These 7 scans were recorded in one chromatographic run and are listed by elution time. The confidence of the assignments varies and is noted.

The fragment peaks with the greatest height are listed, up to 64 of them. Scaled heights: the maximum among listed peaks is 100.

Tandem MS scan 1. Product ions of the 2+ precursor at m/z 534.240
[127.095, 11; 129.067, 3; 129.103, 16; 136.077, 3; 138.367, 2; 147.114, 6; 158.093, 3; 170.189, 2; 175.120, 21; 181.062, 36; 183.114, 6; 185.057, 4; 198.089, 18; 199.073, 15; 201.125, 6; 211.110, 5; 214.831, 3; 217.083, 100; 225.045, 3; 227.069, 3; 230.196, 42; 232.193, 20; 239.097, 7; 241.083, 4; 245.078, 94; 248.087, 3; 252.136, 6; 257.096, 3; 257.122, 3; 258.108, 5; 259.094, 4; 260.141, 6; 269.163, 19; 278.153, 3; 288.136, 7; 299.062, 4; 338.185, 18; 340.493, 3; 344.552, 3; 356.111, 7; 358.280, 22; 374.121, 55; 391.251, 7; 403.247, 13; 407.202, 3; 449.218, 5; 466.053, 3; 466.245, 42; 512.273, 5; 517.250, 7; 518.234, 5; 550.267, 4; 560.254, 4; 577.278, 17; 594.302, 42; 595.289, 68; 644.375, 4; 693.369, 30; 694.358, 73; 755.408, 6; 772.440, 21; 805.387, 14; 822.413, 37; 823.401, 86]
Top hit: DEEVQ[+0.9840]QYR 99%
Chemical formula: C44H66N12O19
Cleavages seen: 6 of 7
Precursor neutral mass: 1066.465 Da
Assignments:
immonium Y: 136.077
y1-NH3: 158.093
y1: 175.120
a2: 217.083
b2-H2O: 227.069
int EE-H2O: 241.083
b2: 245.078
int Q[+0.9840]Q: 258.108
int EE: 259.094
y2: 338.185
b3-H2O: 356.111
b3: 374.121
y3-NH3: 449.218
y3: 466.245
y4-H2O: 577.278
y4: 595.289
y5: 694.358
y6-H2O: 805.387
y6: 823.401

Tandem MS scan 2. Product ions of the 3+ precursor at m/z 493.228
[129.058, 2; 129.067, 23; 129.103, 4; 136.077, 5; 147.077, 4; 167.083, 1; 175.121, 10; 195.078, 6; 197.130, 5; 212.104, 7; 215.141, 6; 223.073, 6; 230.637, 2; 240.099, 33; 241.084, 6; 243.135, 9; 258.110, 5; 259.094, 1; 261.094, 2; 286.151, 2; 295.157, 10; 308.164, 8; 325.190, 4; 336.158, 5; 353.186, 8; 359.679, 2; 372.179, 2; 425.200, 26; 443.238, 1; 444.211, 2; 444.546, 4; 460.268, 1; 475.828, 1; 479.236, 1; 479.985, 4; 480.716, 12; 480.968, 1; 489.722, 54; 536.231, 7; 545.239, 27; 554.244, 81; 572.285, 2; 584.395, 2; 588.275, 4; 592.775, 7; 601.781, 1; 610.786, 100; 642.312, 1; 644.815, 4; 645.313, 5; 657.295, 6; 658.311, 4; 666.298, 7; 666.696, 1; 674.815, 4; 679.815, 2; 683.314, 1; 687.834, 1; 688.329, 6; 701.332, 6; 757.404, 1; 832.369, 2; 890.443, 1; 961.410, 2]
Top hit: EQLEEMEERQ[+0.9840]R 99%
Chemical formula: C58H96N18O25S
Cleavages seen: 9 of 10
Precursor neutral mass: 1476.662 Da
Assignments:
y1: 175.121
int LE-CO: 215.141
y3^2: 230.637
b2-H2O: 240.099
b2-NH3: 241.084
int LE: 243.135
b2: 258.110
int EE: 259.094
int EM: 261.094
y4-H2O^2: 286.151
y4^2: 295.157
b3-H2O: 353.186
y5^2: 359.679
int LEE: 372.179
y6^2: 425.200
y3-NH3: 443.238
y3: 460.268
y7-H2O^2: 480.716
y7^2: 489.722
y8-H2O^2: 545.239
y8^2: 554.244
y4-NH3: 572.285
y9-H2O^2: 601.781
y9^2: 610.786
y10-NH3^2: 666.298
y10^2: 674.815
y5-NH3: 701.332
y6-NH3: 832.369
y7-NH3: 961.410

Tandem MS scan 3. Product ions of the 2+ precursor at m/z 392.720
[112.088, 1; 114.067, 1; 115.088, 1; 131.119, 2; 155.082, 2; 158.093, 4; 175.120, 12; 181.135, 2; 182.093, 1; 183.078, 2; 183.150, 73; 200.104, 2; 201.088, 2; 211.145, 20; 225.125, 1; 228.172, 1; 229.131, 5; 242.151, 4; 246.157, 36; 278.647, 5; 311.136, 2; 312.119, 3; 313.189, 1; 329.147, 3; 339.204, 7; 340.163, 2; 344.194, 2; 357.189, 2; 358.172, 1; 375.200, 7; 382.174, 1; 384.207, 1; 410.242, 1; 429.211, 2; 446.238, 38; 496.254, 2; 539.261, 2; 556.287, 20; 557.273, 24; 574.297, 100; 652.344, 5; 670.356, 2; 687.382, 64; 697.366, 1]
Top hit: PLQAEAR 99%
Chemical formula: C33H57N11O11
Cleavages seen: 6 of 6
Precursor neutral mass: 783.425 Da
Assignments:
immonium R-NH3: 112.088
y1-NH3: 158.093
y1: 175.120
int AE-H2O: 183.078
a2: 183.150
int QA: 200.104
int AE: 201.088
b2: 211.145
y2-NH3: 229.131
int LQ: 242.151
y2: 246.157
y5-H2O^2: 278.647
int QAE-H2O: 311.136
int LQA: 313.189
int QAE: 329.147
b3: 339.204
y6^2: 344.194
y3-H2O: 357.189
y3-NH3: 358.172
y3: 375.200
precursor-NH3^2: 384.207
b4: 410.242
y4-NH3: 429.211
y4: 446.238
y5-H2O: 556.287
y5-NH3: 557.273
y5: 574.297
y6-NH3: 670.356
y6: 687.382

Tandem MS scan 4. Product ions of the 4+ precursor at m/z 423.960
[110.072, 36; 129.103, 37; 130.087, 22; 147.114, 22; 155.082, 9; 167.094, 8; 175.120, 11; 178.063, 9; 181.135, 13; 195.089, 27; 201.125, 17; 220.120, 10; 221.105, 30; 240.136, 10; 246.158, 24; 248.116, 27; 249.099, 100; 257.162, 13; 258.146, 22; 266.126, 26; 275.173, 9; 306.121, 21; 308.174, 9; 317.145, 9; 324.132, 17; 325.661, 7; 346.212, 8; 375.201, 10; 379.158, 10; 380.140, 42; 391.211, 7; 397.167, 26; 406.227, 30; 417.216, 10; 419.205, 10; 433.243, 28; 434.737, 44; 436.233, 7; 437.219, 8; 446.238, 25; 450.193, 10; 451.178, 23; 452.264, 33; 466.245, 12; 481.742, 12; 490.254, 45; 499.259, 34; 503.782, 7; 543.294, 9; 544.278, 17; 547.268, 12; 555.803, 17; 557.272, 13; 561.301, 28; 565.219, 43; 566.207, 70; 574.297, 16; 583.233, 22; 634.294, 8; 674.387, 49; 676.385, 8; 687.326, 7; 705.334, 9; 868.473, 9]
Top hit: QHMADLEGHLQSAQK 99%
Chemical formula: C70H113N23O24S
Cleavages seen: 12 of 14
Precursor neutral mass: 1691.811 Da
Assignments:
immonium H: 110.072
y1-H2O: 129.103
y1-NH3: 130.087
y1: 147.114
int GH-CO: 167.094
int GH: 195.089
b2-H2O: 248.116
b2-NH3: 249.099
y2-H2O: 257.162
y2-NH3: 258.146
b2: 266.126
y2: 275.173
int EGH-H2O: 306.121
int GHL: 308.174
int EGH: 324.132
y3: 346.212
b3-H2O: 379.158
b3-NH3: 380.140
b3: 397.167
y7^2: 406.227
y4: 433.243
y8^2: 434.737
int GHLQ: 436.233
int LEGH: 437.219
b4-H2O: 450.193
b4-NH3: 451.178
int HLQS: 466.245
y9-H2O^2: 490.254
y9^2: 499.259
y5-H2O: 543.294
y5-NH3: 544.278
y10^2: 555.803
y5: 561.301
b5-H2O: 565.219
b5-NH3: 566.207
b5: 583.233
y6: 674.387
y8: 868.473

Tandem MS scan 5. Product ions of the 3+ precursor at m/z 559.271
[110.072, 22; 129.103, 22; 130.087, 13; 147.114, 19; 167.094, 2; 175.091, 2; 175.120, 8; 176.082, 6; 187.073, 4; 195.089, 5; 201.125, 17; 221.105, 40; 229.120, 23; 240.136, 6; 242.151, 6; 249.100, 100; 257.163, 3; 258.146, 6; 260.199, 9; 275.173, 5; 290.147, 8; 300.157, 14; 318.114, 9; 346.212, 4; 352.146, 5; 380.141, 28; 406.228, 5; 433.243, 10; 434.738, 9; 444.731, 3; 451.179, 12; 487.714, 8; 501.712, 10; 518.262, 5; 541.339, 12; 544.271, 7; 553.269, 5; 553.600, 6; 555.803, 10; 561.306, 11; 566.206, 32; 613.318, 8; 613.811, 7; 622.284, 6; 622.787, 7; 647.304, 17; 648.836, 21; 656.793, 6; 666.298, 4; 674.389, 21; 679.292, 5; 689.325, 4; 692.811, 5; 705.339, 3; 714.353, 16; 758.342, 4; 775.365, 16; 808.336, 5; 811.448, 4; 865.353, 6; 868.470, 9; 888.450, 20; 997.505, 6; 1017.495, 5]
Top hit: [-17.0265]-QHMADLEGHLQSAQK 99%
Chemical formula: C70H110N22O24S
Cleavages seen: 13 of 14
Precursor neutral mass: 1674.791 Da
Assignments:
immonium H: 110.072
y1-H2O: 129.103
y1-NH3: 130.087
y1: 147.114
int GH-CO: 167.094
int AD: 187.073
int GH: 195.089
int DL-CO: 201.125
a2: 221.105
int DL: 229.120
int LQ: 242.151
b2: 249.100
y2-H2O: 257.163
y2-NH3: 258.146
y2: 275.173
int ADL: 300.157
int MAD: 318.114
y3: 346.212
a3: 352.146
b3: 380.141
y7^2: 406.228
y4: 433.243
y8^2: 434.738
b4: 451.179
b9^2: 501.712
y5-NH3: 544.271
precursor-H2O^3: 553.269
precursor-NH3^3: 553.600
y10^2: 555.803
y5: 561.306
b5: 566.206
y11^2: 613.318
b11^2: 622.284
b11^2 M+1: 622.787
y12^2: 648.836
b12-H2O^2: 656.793
y6: 674.389
b6: 679.292
b13-NH3^2: 692.811
y13^2: 714.353
b7: 808.336
y7: 811.448
b8: 865.353
y8: 868.470
y9: 997.505

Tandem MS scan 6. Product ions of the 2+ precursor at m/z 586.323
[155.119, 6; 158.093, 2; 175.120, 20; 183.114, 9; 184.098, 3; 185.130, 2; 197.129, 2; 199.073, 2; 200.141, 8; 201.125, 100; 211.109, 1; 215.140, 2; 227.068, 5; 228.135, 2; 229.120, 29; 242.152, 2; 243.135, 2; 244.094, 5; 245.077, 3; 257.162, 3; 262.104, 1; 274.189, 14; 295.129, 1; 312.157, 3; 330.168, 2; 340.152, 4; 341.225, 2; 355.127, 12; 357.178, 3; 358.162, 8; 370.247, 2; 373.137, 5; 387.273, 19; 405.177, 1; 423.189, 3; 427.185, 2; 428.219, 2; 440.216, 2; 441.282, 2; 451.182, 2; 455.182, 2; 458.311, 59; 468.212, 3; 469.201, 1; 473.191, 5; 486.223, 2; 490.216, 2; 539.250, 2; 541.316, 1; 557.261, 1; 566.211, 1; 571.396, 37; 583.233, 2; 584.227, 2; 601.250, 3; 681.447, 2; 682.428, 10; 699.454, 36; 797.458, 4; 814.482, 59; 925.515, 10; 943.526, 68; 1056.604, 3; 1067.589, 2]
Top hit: N[+0.9840]LEDQIALVR 99%
Chemical formula: C50H86N14O18
Cleavages seen: 9 of 9
Precursor neutral mass: 1170.631 Da
Assignments:
y1-NH3: 158.093
y1: 175.120
int IA: 185.130
a2: 201.125
b2-H2O: 211.109
int LE-CO: 215.140
int ED-H2O: 227.068
b2: 229.120
int QI: 242.152
int LE: 243.135
int DQ: 244.094
int ED: 245.077
y2-NH3: 257.162
y2: 274.189
a3: 330.168
b3-H2O: 340.152
int EDQ-H2O: 355.127
int DQI: 357.178
b3: 358.162
y3-NH3: 370.247
int EDQ: 373.137
y3: 387.273
int DQIA: 428.219
y4-NH3: 441.282
b4-H2O: 455.182
y4: 458.311
b4: 473.191
int LEDQ: 486.223
y5: 571.396
b5-H2O: 583.233
b5-NH3: 584.227
b5: 601.250
y6-NH3: 682.428
y6: 699.454
y7-NH3: 797.458
y7: 814.482
y8-H2O: 925.515
y8: 943.526
y9: 1056.604

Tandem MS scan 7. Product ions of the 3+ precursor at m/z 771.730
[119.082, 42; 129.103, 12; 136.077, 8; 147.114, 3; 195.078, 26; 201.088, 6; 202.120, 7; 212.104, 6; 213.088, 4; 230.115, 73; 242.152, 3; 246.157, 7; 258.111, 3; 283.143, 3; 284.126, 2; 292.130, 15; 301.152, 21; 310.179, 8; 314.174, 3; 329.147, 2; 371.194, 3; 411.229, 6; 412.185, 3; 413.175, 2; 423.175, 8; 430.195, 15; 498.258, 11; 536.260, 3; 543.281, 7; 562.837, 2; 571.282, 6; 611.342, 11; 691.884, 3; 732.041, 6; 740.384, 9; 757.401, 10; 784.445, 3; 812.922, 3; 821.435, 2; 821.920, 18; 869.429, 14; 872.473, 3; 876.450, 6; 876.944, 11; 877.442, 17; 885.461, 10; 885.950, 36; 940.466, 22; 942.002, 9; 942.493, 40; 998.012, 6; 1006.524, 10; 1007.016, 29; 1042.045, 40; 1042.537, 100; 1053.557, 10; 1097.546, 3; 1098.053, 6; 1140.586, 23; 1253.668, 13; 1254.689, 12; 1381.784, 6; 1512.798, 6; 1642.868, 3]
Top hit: TQAEIQEMKEALRPLQ[+0.9840]AEAR 55%; or TQAEIQ[+0.9840]EMKEALRPLQAEAR 30%
Same sequence; the site is what is uncertain.
Precursor neutral mass: 2312.168 Da
Assignments (first sequence):
int AE: 201.088
a2: 202.120
b2-H2O: 212.104
b2-NH3: 213.088
b2: 230.115
int IQ: 242.152
y2: 246.157
b3-H2O: 283.143
b3-NH3: 284.126
b3: 301.152
int QAE: 329.147
int EIQ: 371.194
b4-H2O: 412.185
b4: 430.195
b5: 543.281
y12^2: 691.884
y13^2: 757.401
y14-H2O^2: 812.922
y14^2: 821.920
y15-H2O^2: 876.944
y15-NH3^2: 877.442
y15^2: 885.950
y16^2: 942.493
y17-H2O^2: 998.012
y17^2: 1007.016
y18^2: 1042.537
y19-NH3^2: 1098.053
y11: 1254.689
y14: 1642.868

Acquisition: organism=Homo sapiens. Cleavage enzyme: trypsin. The technique used to fragment the peptides was HCD.